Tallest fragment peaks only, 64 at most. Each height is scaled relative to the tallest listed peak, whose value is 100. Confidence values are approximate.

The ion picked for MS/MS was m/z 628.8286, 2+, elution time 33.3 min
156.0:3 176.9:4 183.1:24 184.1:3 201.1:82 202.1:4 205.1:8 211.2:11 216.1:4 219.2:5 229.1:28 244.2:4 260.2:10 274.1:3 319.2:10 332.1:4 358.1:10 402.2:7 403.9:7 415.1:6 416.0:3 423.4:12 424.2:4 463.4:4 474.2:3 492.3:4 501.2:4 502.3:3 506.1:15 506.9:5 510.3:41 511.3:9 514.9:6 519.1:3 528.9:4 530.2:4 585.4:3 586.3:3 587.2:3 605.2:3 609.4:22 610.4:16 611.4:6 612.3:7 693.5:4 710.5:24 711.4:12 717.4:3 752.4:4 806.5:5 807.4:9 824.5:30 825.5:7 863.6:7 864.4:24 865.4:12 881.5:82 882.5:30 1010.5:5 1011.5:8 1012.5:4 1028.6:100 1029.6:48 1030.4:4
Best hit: EVFGNTVSYLK
Assignment confidence: 99%
Modifications: none
Precursor error: -1.8 ppm
Bond coverage: 8 of 10
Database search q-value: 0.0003
Neutral mass: 1255.643 Da
Residues whose order the peaks leave open: E1-V2, L10-K11
Marked peaks:
- 260.2: y_2
- 423.4: y_3
- 510.3: y_4
- 609.4: y_5
- 710.5: y_6
- 824.5: y_7
- 881.5: y_8
- 1028.6: y_9
- 514.9: y_9++
- 229.1: b_2
- 492.3: y_4-H2O
- 693.5: y_6-NH3
- 807.4: y_7-NH3
- 863.6: y_8-H2O
- 864.4: y_8-NH3
- 1010.5: y_9-H2O
- 1011.5: y_9-NH3
- 211.2: b_2-H2O
- 358.1: b_3-H2O
- 530.2: b_5-NH3
- 201.1: a_2
- 424.2: y_3 13C
- 511.3: y_4 13C
- 711.4: y_6 13C
- 825.5: y_7 13C
- 865.4: y_8-NH3 13C
- 882.5: y_8 13C
- 1012.5: y_9-NH3 13C
- 1029.6: y_9 13C

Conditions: The sample: organism: enrichment culture (Acetobacterium wieringae and Comamonas sp.); material: cells; medium: H2/bicarbonate minimal medium; treatment: isoprene; time: 10 days. Proteolysis: trypsin. Instrument used: Orbitrap Fusion Lumos. Fragmentation used: HCD. Low-resolution MS/MS; allow 0.5 m/z on fragment masses.